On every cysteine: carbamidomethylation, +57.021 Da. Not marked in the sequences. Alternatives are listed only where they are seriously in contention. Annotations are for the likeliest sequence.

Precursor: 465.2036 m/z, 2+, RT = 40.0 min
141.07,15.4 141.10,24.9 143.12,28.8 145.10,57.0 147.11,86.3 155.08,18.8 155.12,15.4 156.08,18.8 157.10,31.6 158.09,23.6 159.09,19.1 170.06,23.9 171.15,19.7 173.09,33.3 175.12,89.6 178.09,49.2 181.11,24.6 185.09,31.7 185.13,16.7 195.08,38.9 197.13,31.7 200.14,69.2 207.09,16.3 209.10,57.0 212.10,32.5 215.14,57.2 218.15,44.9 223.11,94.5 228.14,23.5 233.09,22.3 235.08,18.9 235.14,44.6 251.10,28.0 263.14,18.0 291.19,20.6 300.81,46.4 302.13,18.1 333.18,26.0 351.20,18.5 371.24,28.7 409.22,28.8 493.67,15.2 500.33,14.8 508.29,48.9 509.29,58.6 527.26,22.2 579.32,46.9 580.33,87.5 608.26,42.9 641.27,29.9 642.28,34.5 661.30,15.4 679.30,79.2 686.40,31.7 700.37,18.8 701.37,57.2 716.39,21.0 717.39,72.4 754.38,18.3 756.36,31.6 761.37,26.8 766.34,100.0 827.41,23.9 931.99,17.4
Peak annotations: 147.11 = y1 +K; 218.15 = y2 +A; 333.18 = y3 +D; 608.26 = y5 +GW(+31.99); 679.30 = y6 +A; 766.34 = y7 +S; 251.10 = b2 +YS; 200.14 = y2-H2O; 661.30 = y6-H2O; 233.09 = b2-H2O; 223.11 = a2; 159.09 = imm(W)
Putative peptide: YSAGW(+31.99)DAK (prob. 0.90)
Calculated monoisotopic mass: 928.3927 Da
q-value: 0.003
Neutral mass: 928.393 Da

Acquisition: This sample is of Rattus norvegicus origin. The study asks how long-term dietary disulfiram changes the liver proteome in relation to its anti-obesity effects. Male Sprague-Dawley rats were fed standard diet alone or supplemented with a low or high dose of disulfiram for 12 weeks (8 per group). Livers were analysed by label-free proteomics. Experimental condition: strain: Sprague-Dawley; material: liver; treatment: disulfiram; dose: 100 mg/kg body weight; medium: standard diet; time: 12 weeks. Peptides were generated by digestion with trypsin. Measured on Q Exactive (HCD).